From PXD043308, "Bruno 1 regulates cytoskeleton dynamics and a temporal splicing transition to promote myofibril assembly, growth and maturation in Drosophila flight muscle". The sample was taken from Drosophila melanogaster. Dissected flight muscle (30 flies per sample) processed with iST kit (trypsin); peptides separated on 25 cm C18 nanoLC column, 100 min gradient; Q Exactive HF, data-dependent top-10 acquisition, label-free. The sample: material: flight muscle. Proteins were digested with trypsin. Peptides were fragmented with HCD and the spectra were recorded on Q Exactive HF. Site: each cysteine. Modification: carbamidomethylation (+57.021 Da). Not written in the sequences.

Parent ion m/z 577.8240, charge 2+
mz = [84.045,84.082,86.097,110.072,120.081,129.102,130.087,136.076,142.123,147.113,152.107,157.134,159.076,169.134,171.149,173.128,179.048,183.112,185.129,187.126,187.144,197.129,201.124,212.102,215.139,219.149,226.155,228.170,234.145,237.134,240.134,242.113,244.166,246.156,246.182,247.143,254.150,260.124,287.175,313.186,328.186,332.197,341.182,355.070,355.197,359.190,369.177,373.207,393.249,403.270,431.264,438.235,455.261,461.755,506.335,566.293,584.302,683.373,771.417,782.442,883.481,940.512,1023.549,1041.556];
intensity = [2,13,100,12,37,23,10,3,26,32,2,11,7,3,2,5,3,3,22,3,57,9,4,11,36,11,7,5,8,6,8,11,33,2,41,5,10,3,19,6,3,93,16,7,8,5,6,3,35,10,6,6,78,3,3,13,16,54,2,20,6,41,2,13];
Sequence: ITGTVVEPNPK
Match probability: 99%
Modifications: none
Molecular formula: C51H87N13O17
Error: -0.7 ppm
Peak assignments:
147.113 y1
244.166 y2
455.261 y4
584.302 y5
683.373 y6
782.442 y7
883.481 y8
940.512 y9
1041.556 y10
215.139 b2
373.207 b4
129.102 y1-H2O
130.087 y1-NH3
226.155 y2-H2O
341.182 y3-NH3
438.235 y4-NH3
566.293 y5-H2O
461.755 y9-H2O 2+
1023.549 y10-H2O
197.129 b2-H2O
254.150 b3-H2O
355.197 b4-H2O
187.144 a2
159.076 internal-TG
173.128 internal-TV-CO
183.112 internal-TV-H2O
201.124 internal-TV
212.102 internal-PN
242.113 internal-TGT-H2O
260.124 internal-TGT
328.186 internal-VVE
359.190 internal-TGTV
84.045 immonium E-H2O
84.082 immonium K-NH3
86.097 immonium L/I